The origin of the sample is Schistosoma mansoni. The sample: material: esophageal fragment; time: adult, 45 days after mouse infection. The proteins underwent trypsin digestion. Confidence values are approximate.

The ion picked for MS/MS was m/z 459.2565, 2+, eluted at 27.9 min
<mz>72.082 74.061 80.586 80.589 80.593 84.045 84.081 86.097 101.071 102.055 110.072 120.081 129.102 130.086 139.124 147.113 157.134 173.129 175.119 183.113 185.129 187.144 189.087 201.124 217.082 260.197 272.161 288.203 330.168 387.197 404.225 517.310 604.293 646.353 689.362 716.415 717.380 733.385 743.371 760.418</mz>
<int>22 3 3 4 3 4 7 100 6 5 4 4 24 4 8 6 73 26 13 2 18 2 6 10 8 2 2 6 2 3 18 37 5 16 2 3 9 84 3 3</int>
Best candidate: ALSEITQR (confidence 99%)
Modified residues: none | Elemental formula: C38H68N12O14 | Mass error: +0.7 ppm | Matched intensity: 78% | Bonds covered: 5 of 7 | Species: Schistosoma mansoni | Measured neutral mass: 916.498 Da | Order not fixed by the main ion series: A1-L2, T6-Q7
Peak assignments:
74.061,T immonium
84.045,E-H2O immonium
86.097,L/I immonium
101.071,Q immonium
102.055,E immonium
157.134,a(2)
173.129,internal LS-CO
175.119,y(1)
183.113,internal LS-H2O
185.129,b(2)
189.087,internal SE-CO
201.124,internal LS
217.082,internal SE
272.161,b(3)
330.168,internal LSE
387.197,y(3)-NH3
404.225,y(3)
517.310,y(4)
646.353,y(5)
733.385,y(6)